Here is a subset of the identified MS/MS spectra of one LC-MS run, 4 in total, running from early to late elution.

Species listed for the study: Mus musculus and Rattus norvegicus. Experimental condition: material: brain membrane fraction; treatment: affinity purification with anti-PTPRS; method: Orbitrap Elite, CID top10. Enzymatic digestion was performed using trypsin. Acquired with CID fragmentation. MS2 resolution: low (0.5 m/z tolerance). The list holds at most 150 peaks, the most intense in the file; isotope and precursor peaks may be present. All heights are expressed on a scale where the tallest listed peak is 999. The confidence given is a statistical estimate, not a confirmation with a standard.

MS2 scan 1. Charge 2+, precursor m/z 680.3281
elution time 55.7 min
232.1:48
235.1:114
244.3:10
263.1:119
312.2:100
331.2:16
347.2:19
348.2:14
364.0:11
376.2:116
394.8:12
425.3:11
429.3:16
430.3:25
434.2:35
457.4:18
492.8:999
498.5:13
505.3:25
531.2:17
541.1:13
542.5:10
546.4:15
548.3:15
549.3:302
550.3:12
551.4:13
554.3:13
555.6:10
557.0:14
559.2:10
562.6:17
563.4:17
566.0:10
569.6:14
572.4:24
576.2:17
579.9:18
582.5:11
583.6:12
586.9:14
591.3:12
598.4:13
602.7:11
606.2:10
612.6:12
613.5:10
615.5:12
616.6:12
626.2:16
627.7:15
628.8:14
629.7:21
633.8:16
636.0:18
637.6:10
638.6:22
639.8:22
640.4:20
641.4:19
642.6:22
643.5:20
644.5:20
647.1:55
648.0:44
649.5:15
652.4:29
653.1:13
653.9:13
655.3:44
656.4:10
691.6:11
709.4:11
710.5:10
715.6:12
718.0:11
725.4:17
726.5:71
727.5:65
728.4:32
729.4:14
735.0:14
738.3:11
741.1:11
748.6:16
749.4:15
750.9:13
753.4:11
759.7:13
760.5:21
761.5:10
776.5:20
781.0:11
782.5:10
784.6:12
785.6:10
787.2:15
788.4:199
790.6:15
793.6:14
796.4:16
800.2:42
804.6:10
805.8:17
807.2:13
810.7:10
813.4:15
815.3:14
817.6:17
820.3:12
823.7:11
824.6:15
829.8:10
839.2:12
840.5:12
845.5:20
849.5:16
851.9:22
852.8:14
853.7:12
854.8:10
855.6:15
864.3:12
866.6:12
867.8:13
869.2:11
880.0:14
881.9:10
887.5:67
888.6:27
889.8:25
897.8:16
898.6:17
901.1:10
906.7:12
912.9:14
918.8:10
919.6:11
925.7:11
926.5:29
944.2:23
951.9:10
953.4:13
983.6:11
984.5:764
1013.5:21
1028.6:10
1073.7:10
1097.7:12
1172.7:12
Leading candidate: DFLPVDPAASN[Deamidated]GR [confident, 99%]
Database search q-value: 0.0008
Observed mass: 1358.642 Da
Order taken from the database: D1-F2, D6-A8, G12-R13
Assignments:
  232.1 y2
  235.1 a2
  263.1 b2
  376.2 b3
  434.2 y4
  492.8 y10++
  505.3 y5
  549.3 y11++
  572.4 b5
  655.3 y7-H2O
  656.4 y7-H2O 13C
  788.4 y8
  887.5 y9
  888.6 y9 13C
  926.5 b9
  984.5 y10
  1013.5 b10

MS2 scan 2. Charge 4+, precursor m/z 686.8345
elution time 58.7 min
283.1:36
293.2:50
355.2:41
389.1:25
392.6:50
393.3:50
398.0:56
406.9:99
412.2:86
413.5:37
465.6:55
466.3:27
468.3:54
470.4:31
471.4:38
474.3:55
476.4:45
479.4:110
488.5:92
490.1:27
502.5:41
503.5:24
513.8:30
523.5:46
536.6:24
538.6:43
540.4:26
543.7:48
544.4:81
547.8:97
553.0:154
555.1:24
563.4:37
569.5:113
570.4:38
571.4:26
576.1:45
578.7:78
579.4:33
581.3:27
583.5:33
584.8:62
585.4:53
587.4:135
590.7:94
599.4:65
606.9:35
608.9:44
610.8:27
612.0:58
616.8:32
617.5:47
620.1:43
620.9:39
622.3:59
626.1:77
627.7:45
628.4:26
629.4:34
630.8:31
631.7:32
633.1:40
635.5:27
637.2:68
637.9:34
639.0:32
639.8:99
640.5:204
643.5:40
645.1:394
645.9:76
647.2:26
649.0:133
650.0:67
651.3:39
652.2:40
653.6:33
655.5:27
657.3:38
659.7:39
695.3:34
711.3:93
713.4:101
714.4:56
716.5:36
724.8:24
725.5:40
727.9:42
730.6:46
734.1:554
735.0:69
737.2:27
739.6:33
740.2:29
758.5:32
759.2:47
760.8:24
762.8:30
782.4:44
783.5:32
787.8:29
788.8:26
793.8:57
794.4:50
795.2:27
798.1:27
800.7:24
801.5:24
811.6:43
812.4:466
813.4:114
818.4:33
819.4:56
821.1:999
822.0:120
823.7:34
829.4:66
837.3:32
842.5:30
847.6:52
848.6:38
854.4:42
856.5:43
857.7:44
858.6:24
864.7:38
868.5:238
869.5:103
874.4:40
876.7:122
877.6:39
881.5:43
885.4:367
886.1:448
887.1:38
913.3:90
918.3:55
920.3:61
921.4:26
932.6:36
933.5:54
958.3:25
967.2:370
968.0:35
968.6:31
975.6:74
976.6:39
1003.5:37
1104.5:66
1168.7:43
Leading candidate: TPRDENVYEC[Propionamide]VAQNSVGEITIHAK [fairly confident, 90%]
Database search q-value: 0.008
Observed mass: 2743.309 Da
Order taken from the database: T1-N6, V11-A12, N14-V16, E18-I19, I21-K24
Assignments:
  406.9 b7++
  468.3 y4
  488.5 b8++
  547.8 y15+++
  553.0 b9++
  569.5 y5
  570.4 y5 13C
  590.7 y16+++
  639.8 b10++ or y12-H2O++
  645.1 y17+++
  649.0 y12++
  713.4 b6
  714.4 b6 13C
  734.1 y14++
  811.6 y7
  812.4 b7
  813.4 b7 13C
  821.1 y15++
  868.5 y8
  869.5 y8 13C
  876.7 y16-H2O++
  885.4 y16++
  967.2 y17++
  1104.5 b9
  1168.7 y11

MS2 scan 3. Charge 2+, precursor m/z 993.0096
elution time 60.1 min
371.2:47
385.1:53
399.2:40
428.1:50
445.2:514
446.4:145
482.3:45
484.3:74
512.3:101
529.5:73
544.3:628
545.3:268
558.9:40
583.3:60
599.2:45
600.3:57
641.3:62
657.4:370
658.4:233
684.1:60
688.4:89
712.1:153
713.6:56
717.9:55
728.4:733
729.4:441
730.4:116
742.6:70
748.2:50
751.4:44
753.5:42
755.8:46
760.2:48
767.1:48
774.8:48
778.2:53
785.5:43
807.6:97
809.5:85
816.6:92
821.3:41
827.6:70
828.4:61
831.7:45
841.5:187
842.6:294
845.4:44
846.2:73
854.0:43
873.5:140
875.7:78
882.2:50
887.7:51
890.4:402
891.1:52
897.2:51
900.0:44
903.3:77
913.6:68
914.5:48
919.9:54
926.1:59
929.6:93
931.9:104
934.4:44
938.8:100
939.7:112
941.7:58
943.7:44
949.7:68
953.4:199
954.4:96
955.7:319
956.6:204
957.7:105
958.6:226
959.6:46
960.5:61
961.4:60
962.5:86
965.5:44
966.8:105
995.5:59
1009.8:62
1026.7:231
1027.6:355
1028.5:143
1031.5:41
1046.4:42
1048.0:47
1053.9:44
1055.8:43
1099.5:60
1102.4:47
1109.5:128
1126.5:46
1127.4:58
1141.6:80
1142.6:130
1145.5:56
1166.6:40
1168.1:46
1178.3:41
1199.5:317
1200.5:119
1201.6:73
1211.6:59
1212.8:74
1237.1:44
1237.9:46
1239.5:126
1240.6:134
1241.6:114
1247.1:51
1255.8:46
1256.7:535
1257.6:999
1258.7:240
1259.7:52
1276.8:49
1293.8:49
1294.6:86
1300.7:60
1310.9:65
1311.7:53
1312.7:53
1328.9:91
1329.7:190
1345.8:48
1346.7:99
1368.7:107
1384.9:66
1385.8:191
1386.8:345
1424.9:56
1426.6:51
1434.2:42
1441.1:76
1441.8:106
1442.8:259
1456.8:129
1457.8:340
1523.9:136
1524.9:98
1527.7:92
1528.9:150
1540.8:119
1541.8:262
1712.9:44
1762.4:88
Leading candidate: VLNMAAENDAN[Deamidated]IAIVGNVR [fairly confident, 90%]
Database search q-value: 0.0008
Observed mass: 1984.005 Da
Order taken from the database: V1-M4, A10-N11, G16-R19
Assignments:
  445.2 y4
  446.4 y4 13C
  512.3 b5-NH3
  544.3 y5
  545.3 y5 13C
  583.3 b6-NH3
  600.3 b6
  657.4 y6
  728.4 y7
  841.5 y8
  958.6 b9
  959.6 b9 13C
  1027.6 y10
  1028.5 y10 13C
  1126.5 b11-H2O
  1127.4 b11-NH3
  1142.6 y11
  1240.6 b12-NH3
  1241.6 b12-NH3 13C
  1256.7 y12
  1257.6 b12
  1258.7 b12 13C
  1368.7 y13-NH3
  1385.8 y13
  1441.8 b14
  1456.8 y14
  1523.9 b15-NH3
  1524.9 b15-NH3 13C
  1527.7 y15
  1540.8 b15

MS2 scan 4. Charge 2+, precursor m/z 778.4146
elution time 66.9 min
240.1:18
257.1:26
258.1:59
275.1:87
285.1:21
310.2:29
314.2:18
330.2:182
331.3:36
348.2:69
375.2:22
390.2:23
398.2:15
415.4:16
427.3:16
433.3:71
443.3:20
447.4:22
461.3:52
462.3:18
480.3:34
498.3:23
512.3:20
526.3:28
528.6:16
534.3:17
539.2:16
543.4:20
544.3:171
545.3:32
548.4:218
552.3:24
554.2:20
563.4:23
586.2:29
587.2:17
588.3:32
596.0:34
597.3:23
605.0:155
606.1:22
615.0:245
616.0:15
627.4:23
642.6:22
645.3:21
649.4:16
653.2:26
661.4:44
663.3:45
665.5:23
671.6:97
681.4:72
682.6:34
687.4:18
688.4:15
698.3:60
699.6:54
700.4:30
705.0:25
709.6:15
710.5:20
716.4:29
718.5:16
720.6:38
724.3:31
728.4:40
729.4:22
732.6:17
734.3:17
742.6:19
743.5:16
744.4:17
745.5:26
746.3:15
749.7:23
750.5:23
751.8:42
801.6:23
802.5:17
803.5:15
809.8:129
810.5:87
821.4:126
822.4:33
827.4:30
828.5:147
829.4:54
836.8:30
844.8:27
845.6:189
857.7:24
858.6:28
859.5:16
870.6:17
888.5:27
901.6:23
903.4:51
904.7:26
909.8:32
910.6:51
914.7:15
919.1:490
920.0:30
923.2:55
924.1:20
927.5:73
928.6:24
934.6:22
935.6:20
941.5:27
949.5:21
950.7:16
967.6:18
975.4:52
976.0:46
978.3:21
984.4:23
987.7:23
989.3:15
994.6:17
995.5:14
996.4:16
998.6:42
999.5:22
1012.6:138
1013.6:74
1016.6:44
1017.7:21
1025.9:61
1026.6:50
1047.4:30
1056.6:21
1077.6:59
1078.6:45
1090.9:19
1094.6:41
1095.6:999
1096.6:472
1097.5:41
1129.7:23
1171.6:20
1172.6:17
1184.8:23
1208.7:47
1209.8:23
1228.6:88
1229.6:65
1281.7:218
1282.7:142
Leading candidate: FSILPAVFHPGN[Deamidated]QK [confident, 99%]
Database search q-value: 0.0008
Observed mass: 1554.815 Da
Order taken from the database: F1-I3, Q13-K14
Assignments:
  258.1 y2-NH3
  275.1 y2
  330.2 b3-H2O
  348.2 b3
  390.2 y3
  433.3 a4
  447.4 y4
  461.3 b4
  462.3 b4 13C
  526.3 y5-H2O
  544.3 y5
  545.3 y5 13C
  548.4 y10++
  605.0 y11++
  681.4 y6
  682.6 y6 13C
  710.5 b7-H2O
  728.4 b7
  729.4 b7 13C
  810.5 y7-H2O
  828.5 y7
  829.4 y7 13C
  927.5 y8
  928.6 y8 13C
  998.6 y9
  999.5 y9 13C
  1012.6 b9
  1013.6 b9 13C
  1095.6 y10
  1096.6 y10 13C
  1208.7 y11
  1209.8 y11 13C
  1281.7 b12
  1282.7 b12 13C